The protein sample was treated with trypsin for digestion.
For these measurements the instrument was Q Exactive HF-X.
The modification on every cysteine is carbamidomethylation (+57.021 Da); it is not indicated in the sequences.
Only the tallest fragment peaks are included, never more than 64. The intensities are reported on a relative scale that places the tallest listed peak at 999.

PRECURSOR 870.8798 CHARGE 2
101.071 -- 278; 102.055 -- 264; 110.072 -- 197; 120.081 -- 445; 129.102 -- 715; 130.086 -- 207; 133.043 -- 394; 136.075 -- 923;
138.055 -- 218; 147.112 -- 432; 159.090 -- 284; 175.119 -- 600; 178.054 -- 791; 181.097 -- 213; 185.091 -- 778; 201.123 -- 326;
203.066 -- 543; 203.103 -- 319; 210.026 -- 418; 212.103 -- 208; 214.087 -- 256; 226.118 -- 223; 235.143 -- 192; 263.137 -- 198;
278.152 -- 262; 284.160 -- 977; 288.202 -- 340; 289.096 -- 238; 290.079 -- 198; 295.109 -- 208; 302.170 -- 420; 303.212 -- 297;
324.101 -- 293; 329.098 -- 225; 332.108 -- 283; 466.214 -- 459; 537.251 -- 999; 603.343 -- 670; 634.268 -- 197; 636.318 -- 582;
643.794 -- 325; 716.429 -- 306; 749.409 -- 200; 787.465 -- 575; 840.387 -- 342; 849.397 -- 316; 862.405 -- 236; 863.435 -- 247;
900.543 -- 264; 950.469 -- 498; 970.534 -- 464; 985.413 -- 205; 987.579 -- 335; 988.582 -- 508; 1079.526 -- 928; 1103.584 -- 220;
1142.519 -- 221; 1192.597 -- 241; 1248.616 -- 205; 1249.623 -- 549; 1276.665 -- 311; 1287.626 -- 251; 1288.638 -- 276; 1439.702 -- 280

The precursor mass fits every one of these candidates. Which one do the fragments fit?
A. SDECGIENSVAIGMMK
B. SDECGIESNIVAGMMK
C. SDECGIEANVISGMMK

SDECGIESNIVAGMMK (B). b and y ions with a match: 10 for A, 12 for B and 9 for C.

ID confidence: 0.99
Fragment annotation:
102.055 immonium E
129.102 y1-H2O
130.086 y1-NH3
133.043 immonium C(cam)
147.112 y1
203.066 b2
278.152 y2
332.108 b3
466.214 y4
537.251 y5
636.318 y6
749.409 y7
950.469 y9
1079.526 y10
1192.597 y11
1249.623 y12